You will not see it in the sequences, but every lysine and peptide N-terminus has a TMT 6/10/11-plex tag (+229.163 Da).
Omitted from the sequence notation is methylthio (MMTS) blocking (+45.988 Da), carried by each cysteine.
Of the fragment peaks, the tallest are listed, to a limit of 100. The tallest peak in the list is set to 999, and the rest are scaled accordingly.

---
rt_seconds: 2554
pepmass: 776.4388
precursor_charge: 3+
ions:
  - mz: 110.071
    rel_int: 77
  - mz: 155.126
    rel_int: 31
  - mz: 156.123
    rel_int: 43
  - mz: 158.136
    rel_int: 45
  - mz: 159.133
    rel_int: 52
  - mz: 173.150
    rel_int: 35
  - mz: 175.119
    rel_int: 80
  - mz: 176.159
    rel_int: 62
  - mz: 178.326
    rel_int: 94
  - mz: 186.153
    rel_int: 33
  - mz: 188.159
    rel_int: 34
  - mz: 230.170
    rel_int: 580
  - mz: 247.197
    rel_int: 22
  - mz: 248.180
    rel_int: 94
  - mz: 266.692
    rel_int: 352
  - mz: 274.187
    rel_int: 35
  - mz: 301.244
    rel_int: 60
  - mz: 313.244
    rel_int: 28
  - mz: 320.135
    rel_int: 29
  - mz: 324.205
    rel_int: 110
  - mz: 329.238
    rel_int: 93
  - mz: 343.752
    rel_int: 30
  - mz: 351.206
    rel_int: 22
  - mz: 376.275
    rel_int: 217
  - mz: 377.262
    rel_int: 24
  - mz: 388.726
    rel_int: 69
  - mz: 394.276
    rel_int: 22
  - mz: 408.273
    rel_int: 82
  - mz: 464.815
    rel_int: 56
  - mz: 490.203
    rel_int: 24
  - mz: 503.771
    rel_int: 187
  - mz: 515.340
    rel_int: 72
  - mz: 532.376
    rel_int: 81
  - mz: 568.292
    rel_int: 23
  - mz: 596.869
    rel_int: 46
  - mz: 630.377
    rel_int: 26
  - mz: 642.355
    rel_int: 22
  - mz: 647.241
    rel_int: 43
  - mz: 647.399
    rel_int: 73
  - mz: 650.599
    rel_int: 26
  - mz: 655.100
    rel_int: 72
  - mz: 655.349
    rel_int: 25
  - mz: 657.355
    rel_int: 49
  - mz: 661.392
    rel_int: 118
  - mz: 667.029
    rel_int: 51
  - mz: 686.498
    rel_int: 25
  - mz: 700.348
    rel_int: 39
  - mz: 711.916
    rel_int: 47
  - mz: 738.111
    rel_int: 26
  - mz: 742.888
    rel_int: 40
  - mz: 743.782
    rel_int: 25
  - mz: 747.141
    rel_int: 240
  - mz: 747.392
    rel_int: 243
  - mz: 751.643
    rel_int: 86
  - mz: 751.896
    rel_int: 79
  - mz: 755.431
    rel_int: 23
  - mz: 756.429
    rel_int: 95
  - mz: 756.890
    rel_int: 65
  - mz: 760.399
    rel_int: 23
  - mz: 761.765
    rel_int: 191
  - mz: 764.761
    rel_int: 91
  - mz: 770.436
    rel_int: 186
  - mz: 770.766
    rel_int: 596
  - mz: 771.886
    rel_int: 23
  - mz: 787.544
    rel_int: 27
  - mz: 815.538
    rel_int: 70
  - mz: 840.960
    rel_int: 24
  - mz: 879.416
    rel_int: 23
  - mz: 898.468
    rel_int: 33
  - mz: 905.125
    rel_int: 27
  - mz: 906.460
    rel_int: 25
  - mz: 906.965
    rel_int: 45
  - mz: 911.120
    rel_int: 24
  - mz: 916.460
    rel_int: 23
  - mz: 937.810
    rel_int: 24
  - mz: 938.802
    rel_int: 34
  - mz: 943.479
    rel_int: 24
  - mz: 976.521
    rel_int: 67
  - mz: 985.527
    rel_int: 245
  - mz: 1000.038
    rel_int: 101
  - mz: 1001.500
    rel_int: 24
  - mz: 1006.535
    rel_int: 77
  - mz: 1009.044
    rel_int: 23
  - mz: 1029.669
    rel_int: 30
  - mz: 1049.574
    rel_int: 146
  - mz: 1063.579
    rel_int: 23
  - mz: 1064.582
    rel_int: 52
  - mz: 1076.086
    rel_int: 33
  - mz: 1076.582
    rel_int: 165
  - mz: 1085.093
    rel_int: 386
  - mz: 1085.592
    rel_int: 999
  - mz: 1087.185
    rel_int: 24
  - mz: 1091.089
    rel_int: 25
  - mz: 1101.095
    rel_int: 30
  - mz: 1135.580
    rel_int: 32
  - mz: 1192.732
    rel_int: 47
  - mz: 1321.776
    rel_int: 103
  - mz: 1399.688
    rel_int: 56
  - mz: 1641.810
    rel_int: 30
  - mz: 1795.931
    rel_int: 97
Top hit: VKELTYQ[+0.9840]TEEDRK - confident
Modifications: deamidation on Q7; Formula: C94[13C]12H174N21[15N]3O33; Precursor mass error: -1.8 ppm; Share of listed intensity explained: 46%; Bond coverage: 12 of 12; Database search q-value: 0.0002; Order not shown by the fragments: none
Explained peaks:
* 230.170 = cleaved tag
* 266.692 = y2++
* 301.244 = a1+
* 324.205 = y3++
* 329.238 = b1+
* 343.752 = b2++
* 376.275 = y1+
* 388.726 = y4++
* 408.273 = b3++
* 464.815 = b4++
* 503.771 = y6++
* 515.340 = b5++
* 532.376 = y2+
* 568.292 = y7++
* 596.869 = b6++
* 630.377 = y3-NH3+
* 647.399 = y3+
* 661.392 = b7++
* 667.029 = y12+++
* 686.498 = b2+
* 700.348 = y9++
* 711.916 = b8++
* 756.890 = y10++
* 770.436 = precursor-H2O+++
* 770.766 = precursor-NH3+++
* 787.544 = a3+
* 815.538 = b3+
* 840.960 = b10++
* 898.468 = b11++
* 976.521 = b12++
* 1000.038 = y12++
* 1006.535 = y6+
* 1029.669 = b5+
* 1135.580 = y7+
* 1192.732 = b6+
* 1321.776 = b7+
* 1399.688 = y9+
* 1641.810 = y11+
* 1795.931 = b11+

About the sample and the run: organism=Mus musculus. Recorded for this sample: strain: C57BL/6J; material: quadriceps muscle; extract: TiO2 phosphopeptide enrichment (acetyl-lysine flow-through); sex: female; mixed groups: young, aged, aged + Corylin, pooled reference. Digested with trypsin. Acquired on Orbitrap Fusion Lumos.